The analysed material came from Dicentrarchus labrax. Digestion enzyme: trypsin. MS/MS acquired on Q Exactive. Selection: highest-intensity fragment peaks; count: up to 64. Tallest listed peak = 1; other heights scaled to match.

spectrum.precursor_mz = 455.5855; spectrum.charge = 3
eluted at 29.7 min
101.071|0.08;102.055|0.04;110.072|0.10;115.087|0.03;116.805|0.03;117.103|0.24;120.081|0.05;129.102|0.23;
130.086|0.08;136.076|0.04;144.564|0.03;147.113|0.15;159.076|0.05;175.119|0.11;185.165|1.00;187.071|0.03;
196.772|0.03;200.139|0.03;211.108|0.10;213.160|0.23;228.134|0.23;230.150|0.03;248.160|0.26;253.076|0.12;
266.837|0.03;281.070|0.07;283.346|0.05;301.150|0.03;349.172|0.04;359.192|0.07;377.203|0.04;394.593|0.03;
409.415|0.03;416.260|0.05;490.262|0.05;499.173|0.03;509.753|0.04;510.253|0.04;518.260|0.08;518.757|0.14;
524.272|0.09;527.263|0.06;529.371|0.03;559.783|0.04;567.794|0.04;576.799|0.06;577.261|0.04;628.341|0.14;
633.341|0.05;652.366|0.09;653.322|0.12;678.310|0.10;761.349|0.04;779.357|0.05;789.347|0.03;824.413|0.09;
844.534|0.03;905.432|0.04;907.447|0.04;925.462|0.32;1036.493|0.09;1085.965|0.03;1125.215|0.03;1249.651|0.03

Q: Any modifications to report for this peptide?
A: Nope.

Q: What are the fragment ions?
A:
mz,ion
147.113,y1 +K
248.160,y2 +T
377.203,y3 +E
524.272,y4 +F
652.366,y5 +K
824.413,y7 +GD
925.462,y8 +T
527.263,y9^2 +Q
576.799,y10^2 +V
633.341,y11^2 +I
213.160,b2 +VI
129.102,y1-H2O
130.086,y1-NH3
230.150,y2-H2O
359.192,y3-H2O
907.447,y8-H2O
1036.493,y9-NH3
518.260,y9-H2O^2
567.794,y10-H2O^2
185.165,a2
159.076,int(TG)
200.139,int(VQ-CO)
228.134,int(VQ)
301.150,int(GDK)
101.071,imm Q
102.055,imm E
120.081,imm F

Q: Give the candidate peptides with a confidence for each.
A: VIVQTGDKFETK [99%]

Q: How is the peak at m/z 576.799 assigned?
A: m/z: 576.799 | Ion: y10^2 | Description: the last 10 residues (VQTGDKFETK), charge 2+

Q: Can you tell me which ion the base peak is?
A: m/z 185.165 is identified as a2, representing the first 2 residues (VI), charge 1+, minus CO.

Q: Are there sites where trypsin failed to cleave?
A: The enzyme failed to cut after K8, giving a count of 1.

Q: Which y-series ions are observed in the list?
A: y1, y2, y3, y4, y5, y7, y8, y9, y10 and y11.